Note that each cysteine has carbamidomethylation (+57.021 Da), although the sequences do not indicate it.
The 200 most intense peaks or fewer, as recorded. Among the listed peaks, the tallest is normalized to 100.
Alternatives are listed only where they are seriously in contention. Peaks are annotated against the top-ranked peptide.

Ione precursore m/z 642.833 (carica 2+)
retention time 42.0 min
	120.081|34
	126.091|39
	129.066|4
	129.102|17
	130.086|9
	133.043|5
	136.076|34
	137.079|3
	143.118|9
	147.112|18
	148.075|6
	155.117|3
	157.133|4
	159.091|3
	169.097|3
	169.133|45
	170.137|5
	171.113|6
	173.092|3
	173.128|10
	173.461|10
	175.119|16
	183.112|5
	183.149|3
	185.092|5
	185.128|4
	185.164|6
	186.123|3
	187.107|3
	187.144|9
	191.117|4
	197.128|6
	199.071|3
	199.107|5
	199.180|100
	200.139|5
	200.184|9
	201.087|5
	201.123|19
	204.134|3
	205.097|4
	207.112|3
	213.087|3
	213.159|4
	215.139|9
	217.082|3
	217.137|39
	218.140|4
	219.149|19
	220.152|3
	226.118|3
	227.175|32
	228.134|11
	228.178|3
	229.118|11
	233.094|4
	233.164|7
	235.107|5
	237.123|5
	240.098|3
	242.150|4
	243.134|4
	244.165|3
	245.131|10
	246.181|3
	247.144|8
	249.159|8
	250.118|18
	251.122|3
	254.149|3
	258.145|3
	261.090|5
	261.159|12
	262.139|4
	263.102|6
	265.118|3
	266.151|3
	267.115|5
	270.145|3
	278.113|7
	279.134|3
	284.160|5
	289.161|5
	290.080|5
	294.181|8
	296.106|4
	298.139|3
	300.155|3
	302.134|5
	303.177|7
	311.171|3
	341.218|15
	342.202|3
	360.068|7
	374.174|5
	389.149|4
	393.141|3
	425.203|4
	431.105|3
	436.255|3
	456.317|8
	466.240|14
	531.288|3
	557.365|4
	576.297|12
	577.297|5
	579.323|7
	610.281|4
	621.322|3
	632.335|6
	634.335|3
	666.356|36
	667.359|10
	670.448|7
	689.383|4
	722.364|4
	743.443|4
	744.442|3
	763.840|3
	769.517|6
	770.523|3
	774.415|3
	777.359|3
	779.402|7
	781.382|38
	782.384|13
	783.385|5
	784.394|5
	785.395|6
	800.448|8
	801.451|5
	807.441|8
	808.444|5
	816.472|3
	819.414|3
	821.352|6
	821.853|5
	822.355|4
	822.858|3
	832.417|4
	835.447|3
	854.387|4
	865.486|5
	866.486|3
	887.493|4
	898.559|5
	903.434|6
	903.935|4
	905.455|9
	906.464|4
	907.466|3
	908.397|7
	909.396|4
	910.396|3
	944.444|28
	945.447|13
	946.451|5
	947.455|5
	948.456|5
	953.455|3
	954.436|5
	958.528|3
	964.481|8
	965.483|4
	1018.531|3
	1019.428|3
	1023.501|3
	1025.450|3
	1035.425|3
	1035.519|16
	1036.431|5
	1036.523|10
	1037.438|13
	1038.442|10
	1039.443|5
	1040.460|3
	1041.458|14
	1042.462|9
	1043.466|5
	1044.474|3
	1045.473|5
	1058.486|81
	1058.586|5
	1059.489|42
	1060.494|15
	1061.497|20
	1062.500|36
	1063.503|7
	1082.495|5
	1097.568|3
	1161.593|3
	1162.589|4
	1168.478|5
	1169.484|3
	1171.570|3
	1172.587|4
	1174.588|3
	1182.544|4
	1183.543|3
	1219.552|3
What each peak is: 175.119 -> y1, 303.177 -> y2, 466.240 -> y3, 579.323 -> y4, 666.356 -> y5, 781.382 -> y6, 944.444 -> y7, 1058.486 -> y8, 1171.570 -> y9, 227.175 -> b2, 341.218 -> b3, 1041.458 -> y8-17, 964.481 -> b8-18, 199.180 -> a2, 393.141 -> int. NYD, 136.076 -> Y immonium, 137.079 -> Y immonium isotope, 200.184 -> a2 isotope, 228.178 -> b2 isotope, 667.359 -> y5 isotope, 782.384 -> y6 isotope, 783.385 -> y6 2nd isotope, 784.394 -> y6 3rd isotope, 945.447 -> y7 isotope, 946.451 -> y7 2nd isotope, 947.455 -> y7 3rd isotope, 965.483 -> b8-18 isotope, 1042.462 -> y8-17 isotope, 1043.466 -> y8-17 2nd isotope, 1044.474 -> y8-17 3rd isotope, 1059.489 -> y8 isotope, 1060.494 -> y8 2nd isotope, 1061.497 -> y8 3rd isotope
Possible peptides:
* LINYDSLYQR	99%
Mods: none
Elemental formula: C58H89N15O18
Calculated mass: 1283.6510 Da
Explained intensity: 37%
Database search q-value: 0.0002
Observed mass: 1283.651 Da

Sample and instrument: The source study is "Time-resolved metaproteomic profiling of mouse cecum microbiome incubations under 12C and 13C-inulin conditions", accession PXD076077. Peptides were produced with trypsin as the protease. Recorded with HCD fragmentation (instrument: Orbitrap Fusion).